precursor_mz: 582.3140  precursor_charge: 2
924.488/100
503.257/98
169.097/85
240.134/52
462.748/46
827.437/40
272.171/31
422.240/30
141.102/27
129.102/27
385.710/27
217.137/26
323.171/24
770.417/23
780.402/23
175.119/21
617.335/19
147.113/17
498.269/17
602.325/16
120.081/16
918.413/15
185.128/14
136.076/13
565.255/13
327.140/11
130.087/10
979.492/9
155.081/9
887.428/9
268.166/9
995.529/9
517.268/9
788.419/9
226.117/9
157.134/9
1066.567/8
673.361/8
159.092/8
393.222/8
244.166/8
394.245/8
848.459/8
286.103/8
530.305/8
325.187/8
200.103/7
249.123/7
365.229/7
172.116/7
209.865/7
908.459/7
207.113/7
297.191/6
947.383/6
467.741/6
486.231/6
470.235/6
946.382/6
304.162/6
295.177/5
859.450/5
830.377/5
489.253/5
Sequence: PAAPGPAVPSSGR
Estimated probability: 99%
Mass error: +3.4 ppm
Intensity explained: 60%
Cleavages seen: 9 of 12
Protein: Microtubule cross-linking factor 1 (MTCL1, Q9Y4B5)
Protein positions: 56-68
Taxon: Homo sapiens
Order not fixed by the main ion series: P9-G12
Assigned peaks:
924.488/100 <y10>
503.257/98 <y5>
169.097/85 <b2>
240.134/52 <b3>
462.748/46 <y10^2>
827.437/40 <y9>
272.171/31 <n/a>
422.240/30 <int(PGPAV)>
141.102/27 <a2>
129.102/27 <n/a>
385.710/27 <y8^2>
217.137/26 <n/a>
323.171/24 <int(APGP)>
770.417/23 <y8>
780.402/23 <n/a>
175.119/21 <y1>
617.335/19 <n/a>
147.113/17 <n/a>
498.269/17 <y11^2>
602.325/16 <y6>
120.081/16 <n/a>
918.413/15 <n/a>
185.128/14 <n/a>
136.076/13 <n/a>
565.255/13 <n/a>
327.140/11 <n/a>
130.087/10 <n/a>
979.492/9 <n/a>
155.081/9 <int(PG)>
887.428/9 <n/a>
268.166/9 <int(PAV)>
995.529/9 <y11>
517.268/9 <n/a>
788.419/9 <n/a>
226.117/9 <int(APG)>
157.134/9 <n/a>
1066.567/8 <y12>
673.361/8 <y7>
159.092/8 <n/a>
393.222/8 <n/a>
244.166/8 <n/a>
394.245/8 <n/a>
848.459/8 <n/a>
286.103/8 <n/a>
530.305/8 <n/a>
325.187/8 <int(GPAV)>
200.103/7 <n/a>
249.123/7 <n/a>
365.229/7 <n/a>
172.116/7 <n/a>
209.865/7 <n/a>
908.459/7 <n/a>
207.113/7 <n/a>
297.191/6 <n/a>
947.383/6 <n/a>
467.741/6 <n/a>
486.231/6 <y5-NH3>
470.235/6 <n/a>
946.382/6 <n/a>
304.162/6 <n/a>
295.177/5 <n/a>
859.450/5 <n/a>
830.377/5 <n/a>
489.253/5 <n/a>

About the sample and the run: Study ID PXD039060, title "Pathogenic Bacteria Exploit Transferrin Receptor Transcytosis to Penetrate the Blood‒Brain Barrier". organism=Homo sapiens. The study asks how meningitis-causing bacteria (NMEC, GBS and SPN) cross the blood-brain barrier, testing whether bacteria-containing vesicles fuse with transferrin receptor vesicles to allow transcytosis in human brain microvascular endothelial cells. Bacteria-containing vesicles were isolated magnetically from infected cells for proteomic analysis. Sample conditions: strain: HBMEC (human brain microvascular endothelial cells). Proteolysis was carried out with trypsin. Spectra were acquired by HCD fragmentation; the instrument was Q Exactive HF.